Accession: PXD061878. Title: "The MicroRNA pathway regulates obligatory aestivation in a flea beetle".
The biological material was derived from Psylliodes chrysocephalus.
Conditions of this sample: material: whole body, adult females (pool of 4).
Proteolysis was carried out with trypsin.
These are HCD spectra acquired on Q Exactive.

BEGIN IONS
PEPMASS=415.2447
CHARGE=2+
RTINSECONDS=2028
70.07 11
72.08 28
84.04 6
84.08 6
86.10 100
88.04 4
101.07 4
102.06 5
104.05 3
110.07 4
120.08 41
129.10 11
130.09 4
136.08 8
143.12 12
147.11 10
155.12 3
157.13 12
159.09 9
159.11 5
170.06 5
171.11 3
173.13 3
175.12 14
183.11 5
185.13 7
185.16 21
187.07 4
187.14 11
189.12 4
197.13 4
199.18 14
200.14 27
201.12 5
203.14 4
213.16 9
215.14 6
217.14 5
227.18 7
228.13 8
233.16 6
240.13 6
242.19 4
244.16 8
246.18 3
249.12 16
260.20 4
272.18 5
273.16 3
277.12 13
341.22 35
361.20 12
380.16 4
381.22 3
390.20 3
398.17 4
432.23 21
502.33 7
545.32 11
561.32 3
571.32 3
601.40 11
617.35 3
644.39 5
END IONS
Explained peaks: 70.07 (immonium P); 72.08 (immonium V); 84.04 (immonium E-H2O); 84.08 (immonium K-NH3); 86.10 (immonium L/I); 102.06 (immonium E); 120.08 (immonium F); 129.10 (y1-H2O); 130.09 (y1-NH3); 147.11 (y1); 185.16 (int(LV-CO)); 197.13 (int(VP)); 213.16 (int(LV)); 244.16 (y2); 249.12 (a2); 277.12 (b2); 341.22 (y3); 390.20 (b3)
Peptide: FELVPPK
Probability correct: 95%
Error: +0.4 ppm | Protein's organism: Psylliodes chrysocephalus | Measured neutral mass: 828.475 Da